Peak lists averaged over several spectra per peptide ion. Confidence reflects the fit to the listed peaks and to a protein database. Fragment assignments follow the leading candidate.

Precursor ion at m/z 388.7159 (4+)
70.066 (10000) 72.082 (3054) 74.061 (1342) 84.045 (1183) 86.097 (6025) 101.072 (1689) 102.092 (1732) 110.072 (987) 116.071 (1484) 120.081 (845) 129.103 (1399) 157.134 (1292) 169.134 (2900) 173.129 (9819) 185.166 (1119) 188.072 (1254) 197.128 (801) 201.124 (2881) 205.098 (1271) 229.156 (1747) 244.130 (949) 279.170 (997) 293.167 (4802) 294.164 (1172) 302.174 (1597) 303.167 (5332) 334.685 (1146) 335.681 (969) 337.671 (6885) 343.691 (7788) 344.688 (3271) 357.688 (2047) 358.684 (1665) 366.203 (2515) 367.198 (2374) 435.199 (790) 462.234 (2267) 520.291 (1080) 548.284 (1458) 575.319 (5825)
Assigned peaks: 74.061 = y1^2+ +K, 129.103 = y1-H2O, 197.128 = b2-H2O, 70.066 = P immonium, 84.045 = E-H2O immonium, 86.097 = L/I immonium, 120.081 = F immonium
Putative IDs:
* LTEGIATLGAAFYPK (60%)
* anything else (40%)

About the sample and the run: Taxonomy: Escherichia coli. Fragmentation: HCD.